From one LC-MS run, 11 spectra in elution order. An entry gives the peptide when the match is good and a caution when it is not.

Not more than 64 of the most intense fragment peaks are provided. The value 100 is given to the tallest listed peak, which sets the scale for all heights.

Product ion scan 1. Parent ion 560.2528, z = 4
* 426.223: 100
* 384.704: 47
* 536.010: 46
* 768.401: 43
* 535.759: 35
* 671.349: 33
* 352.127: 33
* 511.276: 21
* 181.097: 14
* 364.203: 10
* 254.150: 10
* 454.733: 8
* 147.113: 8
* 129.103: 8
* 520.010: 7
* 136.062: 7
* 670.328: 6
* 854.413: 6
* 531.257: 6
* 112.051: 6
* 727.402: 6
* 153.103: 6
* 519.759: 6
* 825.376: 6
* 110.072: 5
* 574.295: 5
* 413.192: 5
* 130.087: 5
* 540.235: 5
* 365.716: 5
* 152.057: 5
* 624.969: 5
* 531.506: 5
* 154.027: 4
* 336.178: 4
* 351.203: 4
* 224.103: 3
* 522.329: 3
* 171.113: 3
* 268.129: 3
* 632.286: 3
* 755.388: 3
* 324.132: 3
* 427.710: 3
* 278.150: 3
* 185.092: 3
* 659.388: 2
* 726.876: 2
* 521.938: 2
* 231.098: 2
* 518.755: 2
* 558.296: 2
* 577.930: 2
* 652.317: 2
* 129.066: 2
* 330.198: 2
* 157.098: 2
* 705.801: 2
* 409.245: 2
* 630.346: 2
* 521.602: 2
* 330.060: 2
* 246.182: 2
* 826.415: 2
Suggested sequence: SPT[Phospho]HEKN[Deamidated]TM[Oxidation]GAQEAHIYVK
Confidence: 85%
Other possibilities: -
Labelled peaks: {"110.072": "immonium H", "129.103": "y1-H2O+", "130.087": "y1-NH3+", "147.113": "y1+", "157.098": "a2+", "185.092": "b2+", "246.182": "y2+", "268.129": "b3-H3PO4+", "330.198": "y5++", "365.716": "y6++", "409.245": "y3+", "522.329": "y4+", "535.759": "precursor-H3PO4++++", "536.010": "precursor-H3PO4++++ M+1", "558.296": "y10++", "624.969": "y16+++", "659.388": "y5+", "705.801": "b13-H3PO4++"}

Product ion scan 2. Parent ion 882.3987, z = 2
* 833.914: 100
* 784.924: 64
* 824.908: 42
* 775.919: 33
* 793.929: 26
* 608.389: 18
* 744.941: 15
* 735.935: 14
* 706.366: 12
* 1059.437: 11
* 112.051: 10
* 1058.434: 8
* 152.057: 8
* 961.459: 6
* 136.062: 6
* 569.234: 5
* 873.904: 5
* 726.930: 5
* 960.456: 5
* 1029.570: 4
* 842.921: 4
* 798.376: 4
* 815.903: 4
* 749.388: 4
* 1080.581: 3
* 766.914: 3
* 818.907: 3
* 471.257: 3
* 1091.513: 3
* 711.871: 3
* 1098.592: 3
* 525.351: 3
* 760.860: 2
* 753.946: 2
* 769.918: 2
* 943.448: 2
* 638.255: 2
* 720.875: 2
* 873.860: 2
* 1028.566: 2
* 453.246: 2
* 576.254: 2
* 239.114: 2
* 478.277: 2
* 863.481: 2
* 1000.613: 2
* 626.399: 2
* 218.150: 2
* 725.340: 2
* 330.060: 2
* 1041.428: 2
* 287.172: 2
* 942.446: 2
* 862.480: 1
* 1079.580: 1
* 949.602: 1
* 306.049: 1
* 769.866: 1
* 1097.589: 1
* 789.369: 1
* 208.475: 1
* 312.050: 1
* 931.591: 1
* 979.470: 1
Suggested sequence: VAVVRT[Phospho]PPKS[Phospho]PSS[Phospho]AK
Confidence: 70%
Other possibilities: VAVVRT[Phospho]PPKS[Phospho]PS[Phospho]SAK - 20%
Labelled peaks (best match): {"218.150": "y2+", "287.172": "y3-H3PO4+", "471.257": "y5-H3PO4+", "525.351": "b5+", "569.234": "y5+", "608.389": "b6-H3PO4+", "638.255": "y6-H3PO4+", "706.366": "b6+", "960.456": "y9-H3PO4+", "1028.566": "b9+", "1058.434": "y9+", "1097.589": "b10-H3PO4+"}

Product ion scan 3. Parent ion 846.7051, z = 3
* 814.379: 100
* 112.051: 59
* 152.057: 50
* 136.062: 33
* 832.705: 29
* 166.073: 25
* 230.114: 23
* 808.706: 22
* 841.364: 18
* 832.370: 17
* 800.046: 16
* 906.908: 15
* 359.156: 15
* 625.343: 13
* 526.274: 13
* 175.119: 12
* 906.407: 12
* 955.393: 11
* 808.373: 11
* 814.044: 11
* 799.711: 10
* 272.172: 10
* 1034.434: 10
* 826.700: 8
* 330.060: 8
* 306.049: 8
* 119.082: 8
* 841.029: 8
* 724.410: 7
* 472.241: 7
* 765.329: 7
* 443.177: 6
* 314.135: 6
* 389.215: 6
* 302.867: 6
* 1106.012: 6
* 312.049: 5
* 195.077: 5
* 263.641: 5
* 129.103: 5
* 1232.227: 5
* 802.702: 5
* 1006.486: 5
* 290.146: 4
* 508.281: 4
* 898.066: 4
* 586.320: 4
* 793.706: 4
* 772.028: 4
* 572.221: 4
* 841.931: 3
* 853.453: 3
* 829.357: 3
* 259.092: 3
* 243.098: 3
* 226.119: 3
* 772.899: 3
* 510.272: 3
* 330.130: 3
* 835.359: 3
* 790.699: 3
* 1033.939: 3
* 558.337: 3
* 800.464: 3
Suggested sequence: TQELRS[Phospho]AKDSDDEEEVVHVDR as its M+1 isotope
Confidence: 45%
Other possibilities: TQELRSAKDS[Phospho]DDEEEVVHVDR as its M+1 isotope - 45%
Labelled peaks (best match): {"175.119": "y1+", "230.114": "b2+", "263.641": "y4++", "290.146": "y2+", "359.156": "b3+", "389.215": "y3+", "472.241": "b4+", "526.274": "y4+", "625.343": "y5+", "724.410": "y6+", "853.453": "y7+", "906.407": "y16-H3PO4++", "906.908": "y16-H3PO4++ M+1", "955.393": "y16++"}

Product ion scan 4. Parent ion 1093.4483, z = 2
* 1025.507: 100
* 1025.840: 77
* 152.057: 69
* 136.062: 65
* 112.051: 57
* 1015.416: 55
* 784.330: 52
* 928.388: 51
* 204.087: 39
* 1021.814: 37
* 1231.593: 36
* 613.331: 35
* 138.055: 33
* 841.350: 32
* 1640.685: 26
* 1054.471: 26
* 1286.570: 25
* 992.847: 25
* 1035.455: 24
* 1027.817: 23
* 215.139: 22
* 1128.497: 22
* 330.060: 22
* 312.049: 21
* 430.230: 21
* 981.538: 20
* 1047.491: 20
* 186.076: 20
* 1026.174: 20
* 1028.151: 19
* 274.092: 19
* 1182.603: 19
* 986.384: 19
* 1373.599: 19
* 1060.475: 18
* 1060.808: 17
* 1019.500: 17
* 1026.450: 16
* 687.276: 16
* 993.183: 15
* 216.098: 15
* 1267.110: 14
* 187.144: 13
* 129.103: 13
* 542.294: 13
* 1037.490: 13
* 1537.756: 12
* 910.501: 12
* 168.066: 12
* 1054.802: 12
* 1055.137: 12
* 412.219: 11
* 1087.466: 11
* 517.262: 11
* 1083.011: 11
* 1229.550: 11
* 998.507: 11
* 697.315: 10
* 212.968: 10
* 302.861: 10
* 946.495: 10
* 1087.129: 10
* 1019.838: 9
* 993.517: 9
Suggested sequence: TLSQSS[Phospho]ESGTLSSGPPGHTM[Oxidation]E
Confidence: 70%
Other possibilities: TLSQSS[Phospho]ESGTLSSGPP[Oxidation]GHTME - 20%; TLSQS[Phospho]SESGTLSSGPPGHTM[Oxidation]E - 5%
Labelled peaks (best match): {"187.144": "a2+", "215.139": "b2+", "412.219": "b4-H2O+", "430.230": "b4+", "517.262": "b5+", "687.276": "y6+", "784.330": "y7+", "841.350": "y8+", "928.388": "y9+", "986.384": "y19++", "1015.416": "y10+", "1128.497": "y11+", "1229.550": "y12+", "1286.570": "y13+", "1373.599": "y14+"}

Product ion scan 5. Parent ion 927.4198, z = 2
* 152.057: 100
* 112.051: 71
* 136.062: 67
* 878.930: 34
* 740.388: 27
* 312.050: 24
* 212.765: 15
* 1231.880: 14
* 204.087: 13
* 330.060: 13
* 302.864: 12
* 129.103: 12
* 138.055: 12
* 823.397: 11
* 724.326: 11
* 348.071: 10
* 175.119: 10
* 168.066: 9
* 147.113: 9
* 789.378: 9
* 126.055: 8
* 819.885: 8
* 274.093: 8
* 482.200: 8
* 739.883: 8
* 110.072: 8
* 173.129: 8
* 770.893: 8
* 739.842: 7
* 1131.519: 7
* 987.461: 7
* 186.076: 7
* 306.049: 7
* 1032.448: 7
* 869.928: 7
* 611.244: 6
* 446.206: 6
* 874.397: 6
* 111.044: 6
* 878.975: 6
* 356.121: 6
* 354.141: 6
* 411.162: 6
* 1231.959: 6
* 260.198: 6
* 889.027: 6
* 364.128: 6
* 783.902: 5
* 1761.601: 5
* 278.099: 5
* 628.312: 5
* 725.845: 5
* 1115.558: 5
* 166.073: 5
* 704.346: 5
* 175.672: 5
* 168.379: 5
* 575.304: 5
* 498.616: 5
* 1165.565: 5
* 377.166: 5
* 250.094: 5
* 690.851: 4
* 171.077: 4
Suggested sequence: TDHGAEIVYKS[Phospho]PVVSGD
Confidence: 85%
Other possibilities: -
Labelled peaks: {"110.072": "immonium H", "278.099": "y3+", "354.141": "b3+", "377.166": "y4+", "411.162": "b4+", "482.200": "b5+", "611.244": "b6+", "724.326": "b7+", "739.883": "b14-H3PO4++", "823.397": "b8+"}

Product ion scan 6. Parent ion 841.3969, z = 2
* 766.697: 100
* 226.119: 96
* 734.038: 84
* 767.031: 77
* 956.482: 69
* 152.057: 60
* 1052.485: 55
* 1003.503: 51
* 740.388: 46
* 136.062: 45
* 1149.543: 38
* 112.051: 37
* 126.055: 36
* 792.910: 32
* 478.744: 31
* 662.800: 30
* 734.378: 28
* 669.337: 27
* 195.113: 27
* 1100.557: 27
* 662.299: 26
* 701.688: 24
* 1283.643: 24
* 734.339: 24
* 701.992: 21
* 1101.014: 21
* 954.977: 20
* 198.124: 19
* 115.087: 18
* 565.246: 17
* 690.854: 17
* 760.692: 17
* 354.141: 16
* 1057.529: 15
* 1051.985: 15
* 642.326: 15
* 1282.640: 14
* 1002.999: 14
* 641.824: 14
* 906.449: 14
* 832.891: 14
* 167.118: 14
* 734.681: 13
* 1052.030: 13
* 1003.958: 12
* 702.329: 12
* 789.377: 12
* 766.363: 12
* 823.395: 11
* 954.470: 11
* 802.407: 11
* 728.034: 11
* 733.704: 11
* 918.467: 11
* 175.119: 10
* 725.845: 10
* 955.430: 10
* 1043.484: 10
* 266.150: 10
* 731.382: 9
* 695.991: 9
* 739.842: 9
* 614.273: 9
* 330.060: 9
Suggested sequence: none found

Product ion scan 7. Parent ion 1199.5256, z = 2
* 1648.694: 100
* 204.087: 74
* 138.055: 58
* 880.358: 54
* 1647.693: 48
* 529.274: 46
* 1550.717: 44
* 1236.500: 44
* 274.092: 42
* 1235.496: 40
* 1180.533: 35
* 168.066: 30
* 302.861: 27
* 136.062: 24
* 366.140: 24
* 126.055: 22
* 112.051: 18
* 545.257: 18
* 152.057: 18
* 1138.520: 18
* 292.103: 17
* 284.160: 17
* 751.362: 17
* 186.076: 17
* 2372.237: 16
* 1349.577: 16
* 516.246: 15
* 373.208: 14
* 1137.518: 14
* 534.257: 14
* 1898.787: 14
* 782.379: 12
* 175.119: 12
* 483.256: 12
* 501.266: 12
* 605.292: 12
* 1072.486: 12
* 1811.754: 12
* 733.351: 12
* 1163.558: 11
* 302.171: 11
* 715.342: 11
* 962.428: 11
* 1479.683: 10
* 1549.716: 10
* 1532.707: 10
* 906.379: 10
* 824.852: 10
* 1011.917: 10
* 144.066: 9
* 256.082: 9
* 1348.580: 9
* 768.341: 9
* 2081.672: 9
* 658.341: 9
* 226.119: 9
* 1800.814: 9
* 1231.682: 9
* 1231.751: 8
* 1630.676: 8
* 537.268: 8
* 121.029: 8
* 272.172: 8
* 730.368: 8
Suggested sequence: STLAQSYPSDLPEEPSS[Phospho]PQER
Confidence: 80%
Other possibilities: STLAQSYPSDLPEEPS[Phospho]SPQER - 10%
Labelled peaks (best match): {"175.119": "y1+", "284.160": "b3-H2O+", "302.171": "b3+", "373.208": "b4+", "483.256": "b5-H2O+", "501.266": "b5+", "529.274": "y4+", "733.351": "b7-H2O+", "751.362": "b7+", "782.379": "y7-H3PO4+", "880.358": "y7+", "1137.518": "y10-H3PO4+", "1138.520": "y10-H3PO4+ M+1", "1163.558": "b11+", "1235.496": "y10+", "1236.500": "y10+ M+1", "1348.580": "y11+", "1549.716": "y14-H3PO4+", "1630.676": "y14-NH3+", "1647.693": "y14+"}

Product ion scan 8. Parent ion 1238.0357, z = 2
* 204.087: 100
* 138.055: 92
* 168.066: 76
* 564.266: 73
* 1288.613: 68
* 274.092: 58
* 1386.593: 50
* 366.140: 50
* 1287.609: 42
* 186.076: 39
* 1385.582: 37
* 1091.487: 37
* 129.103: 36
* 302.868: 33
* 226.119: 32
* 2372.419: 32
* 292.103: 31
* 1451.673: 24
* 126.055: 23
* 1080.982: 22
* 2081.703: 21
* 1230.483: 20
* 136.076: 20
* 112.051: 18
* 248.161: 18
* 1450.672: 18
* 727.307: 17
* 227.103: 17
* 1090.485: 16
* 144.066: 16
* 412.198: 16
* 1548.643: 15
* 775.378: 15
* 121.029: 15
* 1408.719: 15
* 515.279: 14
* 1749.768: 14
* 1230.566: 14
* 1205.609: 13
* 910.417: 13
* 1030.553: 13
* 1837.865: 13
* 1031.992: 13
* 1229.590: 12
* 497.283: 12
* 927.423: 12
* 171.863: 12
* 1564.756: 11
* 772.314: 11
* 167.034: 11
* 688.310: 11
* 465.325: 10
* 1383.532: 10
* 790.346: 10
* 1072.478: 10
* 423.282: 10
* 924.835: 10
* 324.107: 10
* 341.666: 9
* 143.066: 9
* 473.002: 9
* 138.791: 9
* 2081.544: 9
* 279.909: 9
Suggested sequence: ADEPQWSLYPSDSQVS[Phospho]EEVKT
Confidence: 90%
Other possibilities: -
Labelled peaks: {"136.076": "immonium Y", "248.161": "y2+", "727.307": "b6+", "772.314": "y6+", "927.423": "b8+", "1072.478": "b9-H2O+", "1090.485": "b9+", "1287.609": "y12-H3PO4+", "1385.582": "y12+", "1386.593": "y12+ M+1", "1450.672": "y13-H3PO4+", "1451.673": "y13-H3PO4+ M+1", "1548.643": "y13+"}

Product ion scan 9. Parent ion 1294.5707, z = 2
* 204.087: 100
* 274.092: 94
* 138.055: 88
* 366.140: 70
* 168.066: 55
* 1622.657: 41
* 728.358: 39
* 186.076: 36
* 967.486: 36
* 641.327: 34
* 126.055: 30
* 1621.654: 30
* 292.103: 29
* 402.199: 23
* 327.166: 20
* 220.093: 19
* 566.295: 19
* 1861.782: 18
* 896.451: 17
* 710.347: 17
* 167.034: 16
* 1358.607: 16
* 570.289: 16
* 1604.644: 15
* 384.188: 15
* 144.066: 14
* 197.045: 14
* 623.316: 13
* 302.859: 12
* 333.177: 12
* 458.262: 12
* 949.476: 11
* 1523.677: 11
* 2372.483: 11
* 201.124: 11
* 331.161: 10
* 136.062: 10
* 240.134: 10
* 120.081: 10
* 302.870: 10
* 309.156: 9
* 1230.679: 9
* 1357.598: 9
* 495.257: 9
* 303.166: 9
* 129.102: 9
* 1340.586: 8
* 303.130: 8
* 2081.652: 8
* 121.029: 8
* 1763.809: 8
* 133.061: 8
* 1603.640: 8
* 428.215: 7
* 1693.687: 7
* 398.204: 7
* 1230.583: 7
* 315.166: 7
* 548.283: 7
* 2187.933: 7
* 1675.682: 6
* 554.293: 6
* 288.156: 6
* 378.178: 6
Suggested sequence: SSGVAPAASPAAPS[Phospho]PGSSGGGGFFSSLSN
Confidence: 85%
Other possibilities: -
Labelled peaks: {"120.081": "immonium F", "133.061": "y1+", "220.093": "y2+", "240.134": "int. APA", "288.156": "int. SSL", "303.166": "a4+", "315.166": "y3-H2O+", "327.166": "int. PAAS", "331.161": "b4+", "333.177": "y3+", "384.188": "b5-H2O+", "402.199": "b5+", "495.257": "int. PAASPA", "570.289": "b7+", "623.316": "b8-H2O+", "641.327": "b8+", "710.347": "b9-H2O+", "728.358": "b9+", "896.451": "b11+", "949.476": "b12-H2O+", "967.486": "b12+", "1340.586": "y15-NH3+", "1357.598": "y15+", "1523.677": "y17-H3PO4+", "1603.640": "y17-H2O+", "1621.654": "y17+", "1622.657": "y17+ M+1"}

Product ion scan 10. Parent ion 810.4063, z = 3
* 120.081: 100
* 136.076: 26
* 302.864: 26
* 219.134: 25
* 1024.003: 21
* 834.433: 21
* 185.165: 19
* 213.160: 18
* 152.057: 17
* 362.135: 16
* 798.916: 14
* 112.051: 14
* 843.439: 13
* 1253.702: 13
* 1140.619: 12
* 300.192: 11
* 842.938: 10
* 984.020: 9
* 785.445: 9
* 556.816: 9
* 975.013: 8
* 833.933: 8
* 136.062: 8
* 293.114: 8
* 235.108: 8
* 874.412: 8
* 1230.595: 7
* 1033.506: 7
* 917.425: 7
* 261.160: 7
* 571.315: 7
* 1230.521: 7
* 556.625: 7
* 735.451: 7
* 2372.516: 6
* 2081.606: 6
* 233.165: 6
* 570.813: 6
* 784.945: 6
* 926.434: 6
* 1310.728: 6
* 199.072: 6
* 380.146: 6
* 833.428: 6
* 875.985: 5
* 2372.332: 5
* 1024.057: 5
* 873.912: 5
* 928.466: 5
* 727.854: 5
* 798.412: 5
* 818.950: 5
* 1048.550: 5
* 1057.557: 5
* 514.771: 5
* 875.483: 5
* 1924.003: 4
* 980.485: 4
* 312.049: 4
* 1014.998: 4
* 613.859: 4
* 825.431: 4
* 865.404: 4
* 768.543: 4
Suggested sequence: VLSPLRS[Phospho]PPLIGSESAYESFLS
Confidence: 80%
Other possibilities: VLS[Phospho]PLRSPPLIGSESAYESFLS - 5%
Labelled peaks (best match): {"120.081": "immonium F", "136.076": "immonium Y", "185.165": "a2+", "213.160": "b2+", "219.134": "y2+", "233.165": "int. FL-CO", "235.108": "int. AY", "261.160": "int. FL", "293.114": "int. YE", "300.192": "b3+", "362.135": "int. YES-H2O", "380.146": "int. YES", "570.813": "b10++", "571.315": "b10++ M+1", "735.451": "b7-H3PO4+", "798.412": "b15-H2O++", "833.428": "b7+", "833.933": "b16-H2O++", "834.433": "b16-NH3++", "842.938": "b16++", "843.439": "b16++ M+1", "875.483": "b17-H3PO4++", "875.985": "b17-H3PO4++ M+1", "980.485": "b18-NH3++", "1024.003": "b19-NH3++", "1140.619": "b10+", "1253.702": "b11+", "1310.728": "b12+"}

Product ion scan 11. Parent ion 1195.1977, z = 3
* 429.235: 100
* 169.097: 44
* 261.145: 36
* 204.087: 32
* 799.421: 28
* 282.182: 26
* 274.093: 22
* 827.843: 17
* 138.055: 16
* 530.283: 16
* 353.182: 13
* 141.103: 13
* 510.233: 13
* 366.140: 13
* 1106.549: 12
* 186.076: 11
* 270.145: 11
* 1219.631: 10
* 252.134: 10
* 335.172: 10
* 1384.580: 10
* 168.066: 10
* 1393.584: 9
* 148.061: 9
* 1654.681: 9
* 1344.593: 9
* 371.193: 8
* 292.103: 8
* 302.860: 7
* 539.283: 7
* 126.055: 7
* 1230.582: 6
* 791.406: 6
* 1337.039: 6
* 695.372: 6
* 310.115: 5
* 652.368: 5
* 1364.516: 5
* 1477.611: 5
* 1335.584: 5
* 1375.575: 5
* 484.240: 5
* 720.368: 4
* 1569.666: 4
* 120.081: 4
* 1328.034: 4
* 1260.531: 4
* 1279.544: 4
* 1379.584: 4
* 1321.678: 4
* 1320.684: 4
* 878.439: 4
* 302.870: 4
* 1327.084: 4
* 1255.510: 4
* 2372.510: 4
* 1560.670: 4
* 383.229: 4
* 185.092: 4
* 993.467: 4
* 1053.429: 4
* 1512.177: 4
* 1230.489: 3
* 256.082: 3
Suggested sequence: GHDLSPLASDILTNTSGS[Phospho]MDEGDDYLPATTPALE
Confidence: 30%
Other possibilities: GHDLSPLASDILTNTS[Phospho]GSMDEGDDYLPATTPALE - 30%; GHDLSPLASDILTNT[Phospho]SGSMDEGDDYLPATTPALE - 15%; GHDLSPLASDILTNTSGSMDEGDDY[Phospho]LPATTPALE - 10%
Labelled peaks (best match): {"141.103": "int. PA-CO", "148.061": "y1+", "169.097": "int. PA", "185.092": "int. SP", "252.134": "int. PAT-H2O", "261.145": "y2+", "270.145": "int. PAT", "282.182": "int. PLA", "292.103": "b3-H2O+", "310.115": "b3+", "371.193": "int. PATT", "383.229": "int. LPAT", "429.235": "y4+", "484.240": "int. PLASD", "510.233": "b5+", "530.283": "y5+", "539.283": "int. PATTPA", "720.368": "b7+", "791.406": "b8+", "799.421": "y8+", "878.439": "b9+", "993.467": "b10+", "1106.549": "b11+", "1219.631": "b12+", "1320.684": "b13+", "1321.678": "b13+ M+1", "1328.034": "b25-NH3++", "1384.580": "b26-NH3++", "1569.666": "b30-NH3++"}

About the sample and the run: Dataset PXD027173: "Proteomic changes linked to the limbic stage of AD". The sample was sourced from Homo sapiens. The sample: material: brain tissue, entorhinal cortex; clinical group: Alzheimer's disease (Braak stage III-IV); extract: Fe(III)-IMAC phosphopeptide enrichment. Protease for the digest: trypsin. MS/MS on Q Exactive HF, fragmentation by HCD.